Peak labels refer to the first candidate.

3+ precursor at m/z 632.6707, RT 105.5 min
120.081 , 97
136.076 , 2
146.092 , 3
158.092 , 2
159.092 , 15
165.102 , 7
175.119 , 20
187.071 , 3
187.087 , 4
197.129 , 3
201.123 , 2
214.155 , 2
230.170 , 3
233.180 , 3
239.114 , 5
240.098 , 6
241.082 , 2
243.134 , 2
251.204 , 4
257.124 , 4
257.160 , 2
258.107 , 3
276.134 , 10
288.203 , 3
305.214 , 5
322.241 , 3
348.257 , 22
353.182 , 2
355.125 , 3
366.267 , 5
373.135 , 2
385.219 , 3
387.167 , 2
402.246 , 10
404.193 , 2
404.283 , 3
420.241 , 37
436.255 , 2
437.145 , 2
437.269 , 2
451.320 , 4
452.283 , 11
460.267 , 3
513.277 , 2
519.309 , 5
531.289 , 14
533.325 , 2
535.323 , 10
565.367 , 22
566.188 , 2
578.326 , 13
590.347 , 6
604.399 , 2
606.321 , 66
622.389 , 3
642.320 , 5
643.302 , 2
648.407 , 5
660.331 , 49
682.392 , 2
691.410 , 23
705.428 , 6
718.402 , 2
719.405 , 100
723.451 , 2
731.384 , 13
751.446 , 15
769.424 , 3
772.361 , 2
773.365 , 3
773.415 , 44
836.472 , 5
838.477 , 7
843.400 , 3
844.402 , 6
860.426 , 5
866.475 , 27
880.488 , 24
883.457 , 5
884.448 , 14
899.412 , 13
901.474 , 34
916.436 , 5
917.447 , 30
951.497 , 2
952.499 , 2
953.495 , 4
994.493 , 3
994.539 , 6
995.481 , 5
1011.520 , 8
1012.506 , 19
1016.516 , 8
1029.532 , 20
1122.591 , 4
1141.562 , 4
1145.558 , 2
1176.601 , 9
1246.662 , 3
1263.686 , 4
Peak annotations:
175.119  y1 +R
460.267  y3 +WV
731.384  y6 +AEA
860.426  y7 +E
917.447  y8 +G
1016.516  y9 +V
1145.558  y10 +E
452.283  b1 +(+304.21)-F
565.367  b2 +L
751.446  b3 +W
880.488  b4 +E
158.092  y1-NH3
257.160  y2-NH3
843.400  y7-NH3
723.451  a3
240.098  int GEA-H2O
258.107  int GEA
387.167  int EAW
120.081  immonium F
159.092  immonium W
305.214  tag ion
Peptide call: (+304.21)-FLWEVGEAEAWVR
Confidence in the match: 0.99
Modifications: a TMTpro tag on the N-terminus
Monoisotopic mass: 1894.9902 Da
Error: +0.0 ppm
Source protein: Spectrin beta chain, non-erythrocytic 2 (Sptbn2, Q9QWN8)
Protein positions: 646-658
Protein's organism: Rattus norvegicus
Measured neutral mass: 1894.990 Da
Probable co-eluting peptide: (+304.21)-DWLFQQIEENLR [z=3] - y2 288.203, y3 402.246, y4 531.289, b2 606.321, y5 660.331, b3 719.405, y6 773.415, b4 866.475, y7 901.474, y8 1029.532, b6 1122.591, y9 1176.601

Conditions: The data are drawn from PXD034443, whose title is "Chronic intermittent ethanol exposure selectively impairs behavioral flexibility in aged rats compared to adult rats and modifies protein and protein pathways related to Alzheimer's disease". Species of origin: Rattus norvegicus. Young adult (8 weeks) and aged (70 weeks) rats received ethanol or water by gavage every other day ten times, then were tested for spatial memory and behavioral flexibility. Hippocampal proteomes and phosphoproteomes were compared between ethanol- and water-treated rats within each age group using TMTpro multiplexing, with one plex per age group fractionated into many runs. The sample was digested using trypsin. Acquisition was done on Q Exactive HF.